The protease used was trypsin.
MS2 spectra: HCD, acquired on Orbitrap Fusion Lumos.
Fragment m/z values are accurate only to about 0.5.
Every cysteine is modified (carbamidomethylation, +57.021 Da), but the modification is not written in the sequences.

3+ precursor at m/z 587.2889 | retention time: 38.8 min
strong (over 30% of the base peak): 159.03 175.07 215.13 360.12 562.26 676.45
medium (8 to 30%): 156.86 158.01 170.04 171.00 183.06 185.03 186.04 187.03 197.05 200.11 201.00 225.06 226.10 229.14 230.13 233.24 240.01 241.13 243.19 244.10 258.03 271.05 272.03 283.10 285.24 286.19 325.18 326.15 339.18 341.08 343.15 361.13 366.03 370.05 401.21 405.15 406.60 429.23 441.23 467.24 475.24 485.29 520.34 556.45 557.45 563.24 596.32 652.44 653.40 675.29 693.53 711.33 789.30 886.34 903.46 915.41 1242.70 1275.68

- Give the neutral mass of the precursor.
  Subtract 1.00728 from the m/z and multiply the result by 3: 1758.845 Da.

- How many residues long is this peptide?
  14 residues long.

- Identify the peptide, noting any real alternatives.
  * EINKWWNNLSDGQR | 99%

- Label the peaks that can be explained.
  175.07 is y1 +R; 360.12 is y3 +GQ; 475.24 is y4 +D; 562.26 is y5 +S; 675.29 is y6 +L; 789.30 is y7 +N; 903.46 is y8 +N; 1275.68 is y10 +WW; 485.29 is b4; 429.23 is b6++ +WW; 343.15 is y3-NH3; 886.34 is y8-NH3; 225.06 is b2-H2O; 339.18 is b3-H2O; 467.24 is b4-H2O; 653.40 is b5-H2O; 215.13 is a2; 243.19 is b2 or b4++; 159.03 is immonium W; 361.13 is y3 M+1; 563.24 is y5 M+1

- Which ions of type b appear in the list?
  b4 and b6.